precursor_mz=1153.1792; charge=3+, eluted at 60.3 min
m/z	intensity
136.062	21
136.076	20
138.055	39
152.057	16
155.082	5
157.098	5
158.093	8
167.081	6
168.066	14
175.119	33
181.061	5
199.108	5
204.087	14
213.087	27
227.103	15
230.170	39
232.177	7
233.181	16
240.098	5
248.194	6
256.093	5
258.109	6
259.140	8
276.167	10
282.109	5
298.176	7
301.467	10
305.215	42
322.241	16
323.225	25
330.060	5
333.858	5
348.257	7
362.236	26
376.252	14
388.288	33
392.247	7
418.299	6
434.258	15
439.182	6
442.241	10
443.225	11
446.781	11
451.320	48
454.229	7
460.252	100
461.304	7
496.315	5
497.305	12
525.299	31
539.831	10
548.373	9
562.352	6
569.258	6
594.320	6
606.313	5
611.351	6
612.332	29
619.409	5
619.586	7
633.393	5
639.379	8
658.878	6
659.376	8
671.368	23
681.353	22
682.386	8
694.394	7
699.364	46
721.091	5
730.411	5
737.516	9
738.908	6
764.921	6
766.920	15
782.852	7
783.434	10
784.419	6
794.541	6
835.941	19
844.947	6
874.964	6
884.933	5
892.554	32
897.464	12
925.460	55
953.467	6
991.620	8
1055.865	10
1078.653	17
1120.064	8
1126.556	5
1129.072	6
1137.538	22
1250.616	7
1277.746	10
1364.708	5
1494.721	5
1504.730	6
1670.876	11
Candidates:
1. (tmtpro)-GYSSPEPDIQDS(ph)S(ph)GS(ph)EAQSVK(tmtpro)PSTR | very likely
Elemental formula: C123[13C]14H222N33[15N]4O60P3; Calculated monoisotopic mass: 3456.5022 Da; Precursor error: +3.9 ppm; Intensity explained: 53%; Cleavages seen: 14 of 24; Protein match: Oxysterol-binding protein-related protein 8 (Osbpl8, B9EJ86); Taxon: Mus musculus; Measured neutral mass: 3456.516 Da
Interpreted peaks: 136.076 (immonium Y); 158.093 (y1-NH3); 175.119 (y1); 199.108 (internal PE-CO); 213.087 (internal PD); 227.103 (internal PE); 259.140 (y2-NH3); 276.167 (y2); 305.215 (tag ion); 362.236 (b1); 439.182 (internal PEPD); 442.241 (y4-H2O); 443.225 (y4-NH3); 446.781 (y5²⁺); 454.229 (internal PDIQ); 460.252 (y4); 496.315 (y6²⁺); 497.305 (a2); 525.299 (b2); 539.831 (y7²⁺); 569.258 (internal PDIQD); 594.320 (b3-H2O); 612.332 (b3); 619.409 (internal SVK(tmtpro)); 639.379 (y9²⁺); 671.368 (a4); 681.353 (b4-H2O); 699.364 (b4); 766.920 (y12-H3PO4²⁺); 892.554 (y5); 897.464 (a6); 925.460 (b6); 991.620 (y6); 1078.653 (y7); 1137.538 (b8); 1250.616 (b9); 1277.746 (y9)

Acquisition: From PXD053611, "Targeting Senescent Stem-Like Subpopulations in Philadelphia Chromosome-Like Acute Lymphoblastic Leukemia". organism=Mus musculus. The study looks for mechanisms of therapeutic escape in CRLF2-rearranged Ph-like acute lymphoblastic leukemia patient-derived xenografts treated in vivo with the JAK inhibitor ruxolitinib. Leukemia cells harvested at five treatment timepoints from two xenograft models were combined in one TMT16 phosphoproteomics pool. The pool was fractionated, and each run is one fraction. Sample details: run type: fraction series; material: leukemia cells from xenograft; health: CRLF2-rearranged Ph-like B-cell acute lymphoblastic leukemia; treatment: ruxolitinib in vivo; extract: TiO2 phosphopeptide enrichment; mixed channels: ruxolitinib 0, 3, 7, 28, 56 days in two xenograft models; fraction: 14. Protein digestion was performed with trypsin. Instrument used: Q Exactive HF. Fragmentation used: HCD.